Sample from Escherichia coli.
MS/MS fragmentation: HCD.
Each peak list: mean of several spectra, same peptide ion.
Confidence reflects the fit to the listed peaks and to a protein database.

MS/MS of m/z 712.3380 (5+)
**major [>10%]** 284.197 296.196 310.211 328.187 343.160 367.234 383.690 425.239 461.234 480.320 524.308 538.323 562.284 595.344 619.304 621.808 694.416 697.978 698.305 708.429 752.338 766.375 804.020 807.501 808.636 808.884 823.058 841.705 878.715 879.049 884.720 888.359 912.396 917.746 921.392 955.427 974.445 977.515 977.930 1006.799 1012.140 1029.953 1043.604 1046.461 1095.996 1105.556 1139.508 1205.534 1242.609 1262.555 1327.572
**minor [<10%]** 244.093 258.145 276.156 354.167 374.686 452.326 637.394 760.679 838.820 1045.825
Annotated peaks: 276.156 y(2) +EK; 461.234 y(5) +GGA; 562.284 y(6) +T; 619.304 y(7) +G; 766.375 y(8) +F; 383.690 y(8)^2; 1105.556 y(11) +EPI; 1242.609 y(12) +H; 621.808 y(12)^2; 258.145 y(2)-H2O; 374.686 y(8)-H2O^2
Potential peptides:
1. E(-18.01)VPVLGIVEN(+0.98)MSVHIC(+57.02)SNC(+57.02)GHHEPIFGTGGAEK | outside chance
2. E(-18.01)VPVLGIVENMSVHIC(+57.02)SN(+0.98)C(+57.02)GHHEPIFGTGGAEK | outside chance